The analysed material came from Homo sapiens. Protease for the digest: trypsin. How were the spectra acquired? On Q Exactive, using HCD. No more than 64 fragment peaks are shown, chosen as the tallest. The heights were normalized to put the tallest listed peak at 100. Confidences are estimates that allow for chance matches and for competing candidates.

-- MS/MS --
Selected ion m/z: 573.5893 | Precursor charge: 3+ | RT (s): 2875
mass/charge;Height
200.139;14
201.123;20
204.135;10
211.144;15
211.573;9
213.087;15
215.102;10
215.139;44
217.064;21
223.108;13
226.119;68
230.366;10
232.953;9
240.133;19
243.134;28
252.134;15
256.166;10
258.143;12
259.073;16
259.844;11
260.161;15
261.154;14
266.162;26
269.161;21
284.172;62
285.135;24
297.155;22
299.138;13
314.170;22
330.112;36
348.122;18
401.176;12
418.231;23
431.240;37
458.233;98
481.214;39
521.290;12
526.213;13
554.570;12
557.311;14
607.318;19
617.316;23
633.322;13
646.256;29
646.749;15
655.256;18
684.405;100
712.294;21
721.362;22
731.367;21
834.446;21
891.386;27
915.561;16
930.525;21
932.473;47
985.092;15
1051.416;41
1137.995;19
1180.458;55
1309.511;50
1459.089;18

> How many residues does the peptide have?
Residues: 14.

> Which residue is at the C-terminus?
It is lysine (K).

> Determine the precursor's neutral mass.
Neutral mass = 3 × (m/z − 1.00728) = 1717.746 Da.

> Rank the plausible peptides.
  GPAAIEEC[Carbamidomethyl]C[Carbamidomethyl]NWFHK, probability 0.99

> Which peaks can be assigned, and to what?
b3 226.119, internal PAA 240.133, internal AAI 256.166, y2-H2O 266.162, a4 269.161, y2 284.172, b4 297.155, y3 431.240, y7^2+ 526.213, y4 617.316, y9-H2O^2+ 646.256, y9-NH3^2+ 646.749, y9^2+ 655.256, y5 731.367, y6 891.386, y7 1051.416, y8 1180.458, y9 1309.511
Another precursor seems to contribute: VDVINFAQNK/2 at m/z 574.31, with b2 215.102, y2 261.154, b3 314.170, y5 607.318, y6 721.362, y7 834.446